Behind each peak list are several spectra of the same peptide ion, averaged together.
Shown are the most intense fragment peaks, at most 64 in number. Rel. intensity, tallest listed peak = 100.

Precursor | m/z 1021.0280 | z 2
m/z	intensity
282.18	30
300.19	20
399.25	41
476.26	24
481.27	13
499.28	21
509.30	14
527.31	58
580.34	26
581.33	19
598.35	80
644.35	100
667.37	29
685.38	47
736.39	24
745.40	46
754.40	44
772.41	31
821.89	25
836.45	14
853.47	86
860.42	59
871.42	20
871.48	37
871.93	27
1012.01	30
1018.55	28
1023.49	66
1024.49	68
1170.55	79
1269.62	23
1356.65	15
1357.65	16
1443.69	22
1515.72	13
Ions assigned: y4 476.26, y6 644.35, y7 745.40, y8 860.42, y9 1023.49, y10 1170.55, y11 1269.62, y12 1356.65, y13 1443.69, y15^2 821.89, y16^2 871.42, b3 300.19, b4 399.25, b5 527.31, b6 598.35, b7 685.38, b8 772.41, b9 871.48, b10 1018.55, b3-H2O 282.18, b5-H2O 509.30, b6-H2O 580.34, b7-H2O 667.37, b8-H2O 754.40, b9-H2O 853.47, p-H2O^2 1012.01, b6-H2O iso1 581.33, y16^2 iso1 871.93, y9 iso1 1024.49, y12 iso1 1357.65
Proposed sequence: VTVVQASSVFYDTPATLDK [99%]
Mods: none

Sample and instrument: Source organism: Zea mays. Fragmentation was carried out by CID.